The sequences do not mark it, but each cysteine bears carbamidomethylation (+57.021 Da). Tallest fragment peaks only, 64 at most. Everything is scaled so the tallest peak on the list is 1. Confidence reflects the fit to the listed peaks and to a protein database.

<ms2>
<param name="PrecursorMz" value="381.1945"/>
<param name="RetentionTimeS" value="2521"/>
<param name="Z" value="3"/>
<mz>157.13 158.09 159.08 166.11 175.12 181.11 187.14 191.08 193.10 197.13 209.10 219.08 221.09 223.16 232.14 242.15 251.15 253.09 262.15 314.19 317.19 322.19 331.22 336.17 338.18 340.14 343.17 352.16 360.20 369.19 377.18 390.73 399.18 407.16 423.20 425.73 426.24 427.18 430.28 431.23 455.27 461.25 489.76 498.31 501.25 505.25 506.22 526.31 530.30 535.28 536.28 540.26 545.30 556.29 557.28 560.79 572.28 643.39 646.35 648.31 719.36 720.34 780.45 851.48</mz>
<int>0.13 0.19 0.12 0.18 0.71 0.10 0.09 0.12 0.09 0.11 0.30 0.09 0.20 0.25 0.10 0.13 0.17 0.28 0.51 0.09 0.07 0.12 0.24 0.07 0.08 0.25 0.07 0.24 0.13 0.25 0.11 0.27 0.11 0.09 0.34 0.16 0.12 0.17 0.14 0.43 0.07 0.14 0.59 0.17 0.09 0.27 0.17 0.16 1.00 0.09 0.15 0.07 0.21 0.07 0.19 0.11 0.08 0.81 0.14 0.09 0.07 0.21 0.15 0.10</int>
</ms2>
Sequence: YGAIYGADRR
Estimated probability: 0.99
Mods: none
Theoretical neutral mass: 1140.5676 Da
Mass error: -5.2 ppm
Matched intensity: 29%
Bond coverage: 6 of 9
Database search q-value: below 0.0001
Protein match: dihydrouracil dehydrogenase (NAD(+)) (SPO1777, Q5LSJ1)
Protein positions: 62-71
Taxon: Ruegeria pomeroyi
Observed mass: 1140.562 Da
Order not shown by the fragments: Y5-D8
Marked peaks: {"y(1)-NH3": 158.09, "y(2)++": 166.11, "y(1)": 175.12, "a(2)": 193.10, "b(2)": 221.09, "int GAI": 242.15, "y(2)-NH3": 314.19, "y(2)": 331.22, "int ADR": 343.17, "y(6)++": 369.19, "int YGAD": 407.16, "y(7)++": 425.73, "y(8)++": 461.25, "y(9)++": 489.76, "y(5)-H2O": 556.29, "y(5)-NH3": 557.28, "y(6)-H2O": 719.36, "y(6)-NH3": 720.34}
Another precursor seems to contribute: ASMAHIVAQGR, charge 3, m/z 380.87; its peaks: b(2) 159.08, y(2) 232.14, y(3) 360.20, y(4) 431.23, y(5) 530.30, y(6) 643.39, y(7) 780.45, y(8) 851.48

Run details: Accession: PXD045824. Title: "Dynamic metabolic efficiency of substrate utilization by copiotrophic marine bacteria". Species in the dataset: Alteromonas macleodii and Ruegeria pomeroyi DSS-3. Conditions of this sample: strain: DSS-3; material: cells; medium: glucose + acetate. Enzyme used for proteolysis: trypsin. The instrument used was Orbitrap Fusion.